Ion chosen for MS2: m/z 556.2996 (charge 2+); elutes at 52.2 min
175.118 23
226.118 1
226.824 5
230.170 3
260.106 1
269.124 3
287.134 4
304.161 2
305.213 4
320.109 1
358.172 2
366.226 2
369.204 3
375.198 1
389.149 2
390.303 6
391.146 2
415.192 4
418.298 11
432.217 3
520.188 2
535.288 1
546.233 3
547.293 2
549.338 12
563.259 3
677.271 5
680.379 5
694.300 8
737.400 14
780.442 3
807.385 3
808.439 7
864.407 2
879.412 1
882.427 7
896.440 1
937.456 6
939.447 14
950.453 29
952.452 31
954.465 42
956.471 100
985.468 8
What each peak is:
mz,ion
175.118,y1
260.106,internal MGA
287.134,y2-NH3
304.161,y2
305.213,tag ion
320.109,internal MMG
358.172,y3-NH3
375.198,y3
389.149,internal MGAE
390.303,a1
391.146,internal MMGA
415.192,y4-NH3
418.298,b1
432.217,y4
546.233,y5-NH3
547.293,precursor-H2O++
549.338,b2
563.259,y5
677.271,y6-NH3
680.379,b3
694.300,y6
737.400,b4
780.442,a5
808.439,b5
ID: [TMTpro]-IMMGAER [firm]
Precursor mass error: -0.3 ppm
Cleavages seen: 6 of 6
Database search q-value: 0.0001
Neutral mass: 1110.585 Da

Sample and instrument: The peptides result from digestion with trypsin. Spectrometer: Orbitrap Fusion Lumos.